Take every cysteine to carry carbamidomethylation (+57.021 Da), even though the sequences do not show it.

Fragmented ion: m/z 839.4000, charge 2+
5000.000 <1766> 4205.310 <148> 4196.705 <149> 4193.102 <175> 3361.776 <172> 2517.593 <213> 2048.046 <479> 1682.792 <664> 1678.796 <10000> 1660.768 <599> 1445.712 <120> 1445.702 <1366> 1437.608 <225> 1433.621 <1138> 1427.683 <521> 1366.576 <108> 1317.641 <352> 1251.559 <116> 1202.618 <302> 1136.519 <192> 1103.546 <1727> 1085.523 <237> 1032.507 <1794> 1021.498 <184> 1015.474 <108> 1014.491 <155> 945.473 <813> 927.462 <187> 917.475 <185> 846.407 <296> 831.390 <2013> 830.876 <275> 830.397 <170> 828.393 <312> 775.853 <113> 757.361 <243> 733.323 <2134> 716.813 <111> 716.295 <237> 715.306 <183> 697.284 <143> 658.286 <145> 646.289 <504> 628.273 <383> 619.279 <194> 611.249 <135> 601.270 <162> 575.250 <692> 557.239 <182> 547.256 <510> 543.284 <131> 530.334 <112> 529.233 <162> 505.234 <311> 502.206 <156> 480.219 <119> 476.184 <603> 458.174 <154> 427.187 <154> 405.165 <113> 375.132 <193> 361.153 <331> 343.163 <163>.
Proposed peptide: TMQDVASLVNNSENR
Confidence in the match: 0.99
Other possibilities: nothing close
Elemental formula: C66H112N22O27S
Monoisotopic mass: 1676.7788 Da
Cleavages seen: 10 of 14
Observed mass: 1676.785 Da
Order taken from the database: T1-M2, S12-R15
Fragment annotation:
- b7, 733.323
- y9, 1032.507
- y10, 1103.546
- y13, 1445.702
- b9, 945.473
- b5, 575.250
- b4, 476.184
- y13-H2O, 1427.683
- a5, 547.256
- b6, 646.289
- b6-H2O, 628.273
- y12, 1317.641
- b3, 361.153
- b8-H2O, 828.393
- y4, 505.234
- y11, 1202.618
- b8, 846.407
- precursor-NH3²⁺, 830.876
- b7-NH3, 716.295
- y10-H2O, 1085.523
- y5, 619.279
- internal-MQD, 375.132
- b9-H2O, 927.462
- a9, 917.475
- b7-H2O, 715.306
- b5-H2O, 557.239
- precursor-H2O²⁺, 830.397
- internal-QDV, 343.163
- y5-H2O, 601.270
- y9-H2O, 1014.491
- b4-H2O, 458.174
- y9-NH3, 1015.474

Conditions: Organism of origin: Adineta vaga. Conditions of this sample: material: whole animal soluble protein extract. Digestion: trypsin. Spectra were acquired on timsTOF Pro.